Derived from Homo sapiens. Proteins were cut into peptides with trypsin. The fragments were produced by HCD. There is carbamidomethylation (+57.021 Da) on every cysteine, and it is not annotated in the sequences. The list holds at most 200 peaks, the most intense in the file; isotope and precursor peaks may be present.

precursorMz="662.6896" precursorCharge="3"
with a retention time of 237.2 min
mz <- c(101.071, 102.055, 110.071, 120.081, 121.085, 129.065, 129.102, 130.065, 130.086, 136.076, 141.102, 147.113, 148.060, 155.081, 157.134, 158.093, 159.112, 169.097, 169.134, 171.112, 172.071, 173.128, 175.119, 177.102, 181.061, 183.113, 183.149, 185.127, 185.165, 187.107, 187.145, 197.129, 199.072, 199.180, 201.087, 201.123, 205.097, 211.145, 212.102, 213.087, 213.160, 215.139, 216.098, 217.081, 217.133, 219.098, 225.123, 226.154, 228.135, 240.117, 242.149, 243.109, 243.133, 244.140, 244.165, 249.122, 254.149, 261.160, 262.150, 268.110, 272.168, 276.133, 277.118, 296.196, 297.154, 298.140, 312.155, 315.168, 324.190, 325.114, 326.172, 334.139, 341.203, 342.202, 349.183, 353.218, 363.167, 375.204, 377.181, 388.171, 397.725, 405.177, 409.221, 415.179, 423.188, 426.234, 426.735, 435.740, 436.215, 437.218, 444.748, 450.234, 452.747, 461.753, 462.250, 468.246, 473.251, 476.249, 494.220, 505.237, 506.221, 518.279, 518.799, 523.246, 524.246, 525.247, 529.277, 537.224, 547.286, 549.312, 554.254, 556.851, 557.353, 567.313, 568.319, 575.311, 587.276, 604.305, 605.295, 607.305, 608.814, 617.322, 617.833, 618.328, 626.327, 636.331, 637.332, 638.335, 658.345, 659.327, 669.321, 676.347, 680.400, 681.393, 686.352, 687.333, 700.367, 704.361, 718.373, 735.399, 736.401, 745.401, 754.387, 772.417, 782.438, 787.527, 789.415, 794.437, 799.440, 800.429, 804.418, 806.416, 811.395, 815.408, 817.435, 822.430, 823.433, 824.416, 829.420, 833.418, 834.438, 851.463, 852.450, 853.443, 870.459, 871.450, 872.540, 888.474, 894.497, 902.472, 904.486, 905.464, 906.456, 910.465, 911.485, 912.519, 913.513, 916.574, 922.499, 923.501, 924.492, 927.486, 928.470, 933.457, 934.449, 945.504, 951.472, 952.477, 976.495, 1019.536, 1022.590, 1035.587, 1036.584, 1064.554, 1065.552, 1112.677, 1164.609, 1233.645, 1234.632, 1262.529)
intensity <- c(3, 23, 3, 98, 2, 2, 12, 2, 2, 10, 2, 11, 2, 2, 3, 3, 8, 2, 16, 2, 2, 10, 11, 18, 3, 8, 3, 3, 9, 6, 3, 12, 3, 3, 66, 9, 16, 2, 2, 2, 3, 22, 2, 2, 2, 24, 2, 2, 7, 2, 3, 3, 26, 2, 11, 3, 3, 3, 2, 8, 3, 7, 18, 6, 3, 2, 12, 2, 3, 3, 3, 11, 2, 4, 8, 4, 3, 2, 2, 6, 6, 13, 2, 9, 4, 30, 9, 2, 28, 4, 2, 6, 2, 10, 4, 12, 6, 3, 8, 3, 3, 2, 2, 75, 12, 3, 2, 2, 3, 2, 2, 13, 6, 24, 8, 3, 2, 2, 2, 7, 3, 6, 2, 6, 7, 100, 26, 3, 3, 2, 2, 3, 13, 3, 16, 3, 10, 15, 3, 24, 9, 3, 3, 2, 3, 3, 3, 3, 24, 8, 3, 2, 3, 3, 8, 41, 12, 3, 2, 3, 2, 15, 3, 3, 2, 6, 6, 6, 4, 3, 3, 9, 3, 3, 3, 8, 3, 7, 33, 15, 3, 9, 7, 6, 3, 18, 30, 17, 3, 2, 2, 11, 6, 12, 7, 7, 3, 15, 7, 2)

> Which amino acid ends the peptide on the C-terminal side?
R = arginine.

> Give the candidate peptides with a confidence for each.
1. PVGVDVINGALESVLSSSSR (0.99)

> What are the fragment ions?
101.071 internal-GA-CO, 102.055 immonium E, 129.065 internal-GA, 157.134 internal-AL-CO, 158.093 y1-NH3, 159.112 internal-SV-CO, 169.097 internal-SV-H2O, 169.134 a2, 172.071 internal-NG, 173.128 internal-LS-CO, 175.119 y1, 183.113 internal-LS-H2O, 185.127 internal-AL, 185.165 internal-VI-CO, 187.107 internal-SV, 197.129 b2, 199.072 internal-ES-H2O, 201.123 internal-LS, 213.160 internal-VI, 215.139 internal-LE-CO, 217.081 internal-ES, 225.123 internal-LE-H2O, 226.154 a3, 228.135 internal-IN, 242.149 internal-GAL, 243.109 internal-NGA, 243.133 internal-LE, 244.140 y2-H2O, 254.149 b3, 262.150 y2, 349.183 y3, 353.218 b4, 436.215 y4, 437.218 y4 iso1, 450.234 b5-H2O, 468.246 b5, 505.237 y5-H2O, 506.221 y5-NH3, 523.246 y5, 524.246 y5 iso1, 525.247 y5 iso2, 567.313 b6, 568.319 b6 iso1, 636.331 y6, 637.332 y6 iso1, 638.335 y6 iso2, 680.400 b7, 718.373 y7-NH3, 735.399 y7, 736.401 y7 iso1, 794.437 b8, 804.418 y8-H2O, 822.430 y8, 823.433 y8 iso1, 834.438 b9-NH3, 851.463 b9, 904.486 b10-H2O, 905.464 b10-NH3, 922.499 b10, 923.501 b10 iso1, 933.457 y9-H2O, 951.472 y9, 952.477 y9 iso1, 1035.587 b11, 1036.584 b11 iso1, 1064.554 y10, 1065.552 y10 iso1, 1233.645 b13-H2O, 1234.632 b13-NH3

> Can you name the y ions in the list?
y1, y2, y3, y4, y5, y6, y7, y8, y9 and y10.

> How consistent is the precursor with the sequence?
That is an error of +2.0 ppm, since the calculated m/z is 662.6883.

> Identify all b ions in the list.
b2, b3, b4, b5, b6, b7, b8, b9, b10 and b11.